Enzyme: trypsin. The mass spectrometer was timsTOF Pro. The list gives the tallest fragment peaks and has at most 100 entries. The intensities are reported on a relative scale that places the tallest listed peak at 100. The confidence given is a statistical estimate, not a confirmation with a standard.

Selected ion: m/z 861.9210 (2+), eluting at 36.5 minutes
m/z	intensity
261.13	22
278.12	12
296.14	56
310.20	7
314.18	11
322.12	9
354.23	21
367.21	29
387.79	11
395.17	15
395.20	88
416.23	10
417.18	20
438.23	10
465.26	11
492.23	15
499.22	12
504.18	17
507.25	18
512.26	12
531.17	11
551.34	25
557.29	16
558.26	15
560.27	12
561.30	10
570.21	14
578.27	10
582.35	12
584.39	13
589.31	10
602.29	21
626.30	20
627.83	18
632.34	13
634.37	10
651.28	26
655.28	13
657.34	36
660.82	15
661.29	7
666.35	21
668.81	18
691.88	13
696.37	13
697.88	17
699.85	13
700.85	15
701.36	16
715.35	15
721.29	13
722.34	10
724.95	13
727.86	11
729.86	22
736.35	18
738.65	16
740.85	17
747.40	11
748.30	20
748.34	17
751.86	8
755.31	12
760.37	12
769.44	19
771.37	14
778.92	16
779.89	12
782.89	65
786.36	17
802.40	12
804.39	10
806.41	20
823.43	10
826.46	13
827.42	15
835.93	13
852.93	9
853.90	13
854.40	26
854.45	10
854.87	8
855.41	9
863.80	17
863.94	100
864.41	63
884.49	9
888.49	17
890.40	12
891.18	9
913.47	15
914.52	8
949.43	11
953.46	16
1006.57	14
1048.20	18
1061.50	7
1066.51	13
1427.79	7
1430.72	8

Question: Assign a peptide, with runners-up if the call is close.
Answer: SAHVYVNYAEAEIEK
Probability: 0.99
Other candidates: none found

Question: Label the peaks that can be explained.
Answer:
278.12,b(3)-H2O
296.14,b(3)
367.21,a(4)
395.20,b(4)
558.26,b(5)
589.31,y(5)
657.34,b(6)
715.35,b(13)-H2O++
771.37,b(7)
782.89,y(13)++
852.93,parent-H2O++
1066.51,y(9)

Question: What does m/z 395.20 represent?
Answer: The peak at m/z 395.20 is assigned to b(4), which represents the first 4 residues (SAHV), charge 1+.